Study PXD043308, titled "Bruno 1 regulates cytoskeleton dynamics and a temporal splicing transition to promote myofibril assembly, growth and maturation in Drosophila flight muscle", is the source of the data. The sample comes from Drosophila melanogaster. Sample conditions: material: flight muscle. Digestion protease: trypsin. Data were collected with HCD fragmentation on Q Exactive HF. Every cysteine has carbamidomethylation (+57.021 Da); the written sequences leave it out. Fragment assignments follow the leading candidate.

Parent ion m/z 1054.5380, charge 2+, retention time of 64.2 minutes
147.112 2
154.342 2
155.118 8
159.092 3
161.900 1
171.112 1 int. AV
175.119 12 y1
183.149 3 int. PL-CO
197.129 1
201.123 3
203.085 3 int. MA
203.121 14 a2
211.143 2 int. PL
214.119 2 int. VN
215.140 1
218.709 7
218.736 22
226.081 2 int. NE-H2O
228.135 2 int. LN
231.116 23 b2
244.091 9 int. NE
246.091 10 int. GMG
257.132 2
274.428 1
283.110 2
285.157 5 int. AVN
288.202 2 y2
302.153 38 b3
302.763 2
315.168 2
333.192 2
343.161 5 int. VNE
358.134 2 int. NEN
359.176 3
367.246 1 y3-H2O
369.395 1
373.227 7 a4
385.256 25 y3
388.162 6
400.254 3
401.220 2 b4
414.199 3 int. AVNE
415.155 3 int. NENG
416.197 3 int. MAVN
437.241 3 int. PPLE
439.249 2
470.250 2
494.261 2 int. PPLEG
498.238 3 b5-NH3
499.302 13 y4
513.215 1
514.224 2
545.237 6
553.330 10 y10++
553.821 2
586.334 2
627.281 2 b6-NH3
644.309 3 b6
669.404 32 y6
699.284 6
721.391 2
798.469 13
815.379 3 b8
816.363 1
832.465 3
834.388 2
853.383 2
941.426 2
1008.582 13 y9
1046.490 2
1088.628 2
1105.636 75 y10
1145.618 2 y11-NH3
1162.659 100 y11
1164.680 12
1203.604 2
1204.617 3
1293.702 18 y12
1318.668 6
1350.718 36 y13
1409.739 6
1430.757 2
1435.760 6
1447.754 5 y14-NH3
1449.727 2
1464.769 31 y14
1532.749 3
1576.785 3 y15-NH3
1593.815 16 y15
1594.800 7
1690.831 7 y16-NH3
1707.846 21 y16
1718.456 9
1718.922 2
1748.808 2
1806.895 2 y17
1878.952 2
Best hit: VMAVNENGMGPPLEGLNPIR
Confidence in the match: 99%
Close rivals: none in contention
Monoisotopic mass: 2107.0554 Da
Precursor mass error: +2.9 ppm
From protein: Bent, isoform F (bt, D1YSG0)
Protein positions: 7518-7537
Protein's organism: Drosophila melanogaster
Order not fixed by the main ion series: V1-M2, P12-E14, G15-L16